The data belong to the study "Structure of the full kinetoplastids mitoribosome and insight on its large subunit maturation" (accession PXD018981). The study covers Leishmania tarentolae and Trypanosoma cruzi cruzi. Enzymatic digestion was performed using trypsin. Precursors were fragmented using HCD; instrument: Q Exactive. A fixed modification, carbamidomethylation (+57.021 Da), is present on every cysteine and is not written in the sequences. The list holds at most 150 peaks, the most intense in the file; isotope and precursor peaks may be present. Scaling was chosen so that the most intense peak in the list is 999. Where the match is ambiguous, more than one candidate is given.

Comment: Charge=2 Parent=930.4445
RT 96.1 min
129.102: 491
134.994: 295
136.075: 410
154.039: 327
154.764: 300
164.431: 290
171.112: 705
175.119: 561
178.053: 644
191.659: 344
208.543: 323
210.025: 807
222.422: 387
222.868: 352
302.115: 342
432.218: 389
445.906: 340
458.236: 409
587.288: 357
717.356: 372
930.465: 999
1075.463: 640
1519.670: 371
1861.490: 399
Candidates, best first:
* AVVADMVVNEDGEVEQR (90%)
Modified residues: none
Chemical formula: C76H126N22O30S
Precursor error: +0.7 ppm
Share of listed intensity explained: 31%
Cleavages seen: 7 of 16
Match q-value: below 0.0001
Identified fragments: b2 (171.112), y1 (175.119), y3 (432.218), b6 (587.288), y6 (717.356), y9 (1075.463), y13 (1519.670)